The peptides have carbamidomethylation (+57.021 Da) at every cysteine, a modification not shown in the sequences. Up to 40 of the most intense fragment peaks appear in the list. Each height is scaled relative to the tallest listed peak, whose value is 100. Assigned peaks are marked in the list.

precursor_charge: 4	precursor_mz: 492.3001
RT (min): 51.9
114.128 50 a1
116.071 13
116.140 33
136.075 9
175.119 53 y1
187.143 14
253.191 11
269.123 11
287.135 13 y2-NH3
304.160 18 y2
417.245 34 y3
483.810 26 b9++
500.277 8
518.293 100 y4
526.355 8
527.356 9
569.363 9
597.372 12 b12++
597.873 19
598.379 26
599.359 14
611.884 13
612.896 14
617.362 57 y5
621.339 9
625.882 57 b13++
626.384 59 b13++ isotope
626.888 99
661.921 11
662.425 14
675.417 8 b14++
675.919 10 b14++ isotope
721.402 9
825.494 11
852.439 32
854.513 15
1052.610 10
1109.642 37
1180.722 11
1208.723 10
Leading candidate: (me2)-IK(me2)VNGK(me2)AGNLGGGVVTIER - 40%; or something unlisted - 60%

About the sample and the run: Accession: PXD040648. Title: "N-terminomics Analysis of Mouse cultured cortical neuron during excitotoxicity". Sampled organism(s): Mus musculus. Recorded for this sample: strain: C57BL/6; material: primary cortical neurons (embryonic, 7 days in vitro); medium: neurobasal medium with B27; extract: N-terminal peptide enrichment (TAILS); fraction: fraction 1. The peptides result from digestion with trypsin. The spectra come from LTQ Orbitrap, and fragmentation was by HCD.